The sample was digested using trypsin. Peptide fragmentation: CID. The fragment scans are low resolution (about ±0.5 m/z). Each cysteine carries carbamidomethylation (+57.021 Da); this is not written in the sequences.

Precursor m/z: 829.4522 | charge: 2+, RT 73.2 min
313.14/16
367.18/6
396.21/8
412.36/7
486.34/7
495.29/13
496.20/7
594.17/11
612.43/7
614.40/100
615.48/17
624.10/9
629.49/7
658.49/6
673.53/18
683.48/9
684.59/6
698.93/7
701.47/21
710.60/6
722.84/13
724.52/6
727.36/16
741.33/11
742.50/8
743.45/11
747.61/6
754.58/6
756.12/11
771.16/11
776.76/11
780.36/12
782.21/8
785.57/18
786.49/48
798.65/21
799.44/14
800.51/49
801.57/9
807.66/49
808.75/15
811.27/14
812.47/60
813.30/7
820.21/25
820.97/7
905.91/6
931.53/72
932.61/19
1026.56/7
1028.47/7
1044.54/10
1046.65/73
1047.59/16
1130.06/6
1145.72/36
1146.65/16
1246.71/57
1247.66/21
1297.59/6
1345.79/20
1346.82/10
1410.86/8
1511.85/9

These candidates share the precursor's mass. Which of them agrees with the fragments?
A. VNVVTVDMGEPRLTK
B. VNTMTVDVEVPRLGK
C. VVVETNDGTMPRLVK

A

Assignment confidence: almost certain
Marked peaks: 614.40 (y5); 743.45 (y6); 800.51 (y7); 931.53 (y8); 1046.65 (y9); 1145.72 (y10); 1246.71 (y11); 624.10 (y11++); 1345.79 (y12); 673.53 (y12++); 722.84 (y13++); 313.14 (b3); 412.36 (b4); 612.43 (b6); 727.36 (b7); 1044.54 (b10); 1297.59 (b12); 1410.86 (b13); 1511.85 (b14); 1028.47 (y9-H2O); 771.16 (y14-H2O++); 495.29 (b5-H2O); 1026.56 (b10-H2O); 615.48 (y5 isotope); 801.57 (y7 isotope); 932.61 (y8 isotope); 1047.59 (y9 isotope); 1146.65 (y10 isotope); 1247.66 (y11 isotope); 1346.82 (y12 isotope)